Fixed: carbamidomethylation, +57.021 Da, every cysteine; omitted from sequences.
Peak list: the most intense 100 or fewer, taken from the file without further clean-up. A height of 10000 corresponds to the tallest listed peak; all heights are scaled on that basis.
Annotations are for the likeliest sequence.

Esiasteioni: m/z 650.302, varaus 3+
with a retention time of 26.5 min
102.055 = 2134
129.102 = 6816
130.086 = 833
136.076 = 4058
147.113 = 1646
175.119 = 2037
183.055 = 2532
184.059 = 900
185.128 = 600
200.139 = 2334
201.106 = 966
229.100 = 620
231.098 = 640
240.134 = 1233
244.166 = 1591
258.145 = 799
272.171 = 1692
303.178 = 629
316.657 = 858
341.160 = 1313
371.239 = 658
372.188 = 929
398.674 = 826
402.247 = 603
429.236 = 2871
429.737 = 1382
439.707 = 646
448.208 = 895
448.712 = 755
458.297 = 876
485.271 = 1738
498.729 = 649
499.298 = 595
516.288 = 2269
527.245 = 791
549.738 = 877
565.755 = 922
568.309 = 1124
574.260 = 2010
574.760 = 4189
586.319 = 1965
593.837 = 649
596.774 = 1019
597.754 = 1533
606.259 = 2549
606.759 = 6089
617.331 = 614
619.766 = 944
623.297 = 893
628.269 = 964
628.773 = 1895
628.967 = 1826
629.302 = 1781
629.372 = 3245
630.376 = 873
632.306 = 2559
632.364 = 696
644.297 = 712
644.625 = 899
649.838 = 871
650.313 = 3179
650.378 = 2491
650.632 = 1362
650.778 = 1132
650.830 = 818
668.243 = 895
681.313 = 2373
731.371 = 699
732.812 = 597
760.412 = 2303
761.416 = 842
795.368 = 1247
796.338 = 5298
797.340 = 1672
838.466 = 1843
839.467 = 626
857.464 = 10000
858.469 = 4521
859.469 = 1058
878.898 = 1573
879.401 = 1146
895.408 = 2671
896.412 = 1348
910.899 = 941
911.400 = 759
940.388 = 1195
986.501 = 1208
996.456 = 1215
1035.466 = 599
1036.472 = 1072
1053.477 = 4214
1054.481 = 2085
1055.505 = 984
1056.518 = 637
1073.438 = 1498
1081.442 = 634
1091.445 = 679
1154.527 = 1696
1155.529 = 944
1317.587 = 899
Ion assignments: y1-H2O+ 129.102 | y1-NH3+ 130.086 | imm(Y) 136.076 | y1+ 147.113 | b3-NH3+ 240.134 | int GTV 258.145 | b6++ 316.657 | y4++ 341.160 | b4+ 372.188 | y5++ 398.674 | b8-H2O++ 439.707 | y6++ 448.208 | y6++ isotope 448.712 | b5+ 485.271 | y7++ 498.729 | y8++ 527.245 | b6-CH4SO+ 568.309 | prec-CH4SO+++ 628.967 | prec-CH4SO+++ isotope 629.302 | b6+ 632.306 | prec-H2O+++ 644.297 | y4+ 681.313 | b7-CH4SO+ 731.371 | y11++ 732.812 | b7+ 795.368 | y5+ 796.338 | y5+ isotope 797.340 | y15-CH4SO++ 878.898 | y15-CH4SO++ isotope 879.401 | y6+ 895.408 | y6+ isotope 896.412 | y15++ 910.899 | y15++ isotope 911.400 | y7+ 996.456 | y8-H2O+ 1035.466 | b10-H2O+ 1036.472 | y8+ 1053.477 | y8+ isotope 1054.481 | y9+ 1154.527 | y9+ isotope 1155.529 | y10+ 1317.587
Best candidate: KGADIM(ox)YTGTVDCW(diox)RK, highly likely, 90%
Bonds covered: 11 of 15; Observed mass: 1947.884 Da

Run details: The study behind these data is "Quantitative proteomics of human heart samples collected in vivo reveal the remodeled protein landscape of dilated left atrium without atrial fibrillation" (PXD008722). Sampled organism(s): Homo sapiens. The proteins underwent trypsin digestion. The peptide ions were fragmented by HCD; the mass spectrometer was Q Exactive.